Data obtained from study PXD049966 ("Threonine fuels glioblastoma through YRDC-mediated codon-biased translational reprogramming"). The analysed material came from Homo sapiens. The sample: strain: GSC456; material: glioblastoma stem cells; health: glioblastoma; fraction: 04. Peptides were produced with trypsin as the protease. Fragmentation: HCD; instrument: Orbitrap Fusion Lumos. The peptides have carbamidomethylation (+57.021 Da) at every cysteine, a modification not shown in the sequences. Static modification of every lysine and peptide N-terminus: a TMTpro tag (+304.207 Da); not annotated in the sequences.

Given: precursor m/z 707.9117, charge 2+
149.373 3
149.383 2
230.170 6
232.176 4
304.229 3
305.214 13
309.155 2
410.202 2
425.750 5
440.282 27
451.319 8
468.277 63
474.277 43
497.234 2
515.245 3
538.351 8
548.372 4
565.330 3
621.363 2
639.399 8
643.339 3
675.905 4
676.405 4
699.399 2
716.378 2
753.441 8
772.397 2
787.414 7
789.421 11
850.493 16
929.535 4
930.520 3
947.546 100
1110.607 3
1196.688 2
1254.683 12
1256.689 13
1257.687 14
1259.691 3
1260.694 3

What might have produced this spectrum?
YPPNTSK
Reliability: firm, 99%

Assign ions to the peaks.
947.546 y6, 468.277 b1, 474.277 y6^2, 440.282 a1, 850.493 y5, 305.214 tag ion, 538.351 y2, 753.441 y4, 639.399 y3, 451.319 y1, 425.750 y5^2, 929.535 y6-H2O, 930.520 y6-NH3, 565.330 b2, 410.202 internal-PPNT, 497.234 internal-PPNTS, 699.399 p-NH3^2, 309.155 internal-PPN

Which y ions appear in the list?
y1, y2, y3, y4, y5 and y6.

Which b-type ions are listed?
b1 and b2.

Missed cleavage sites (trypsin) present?
Missed cleavages: none.

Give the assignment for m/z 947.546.
The ion y6 accounts for m/z 947.546: the last 6 residues (PPNTSK), charge 1+.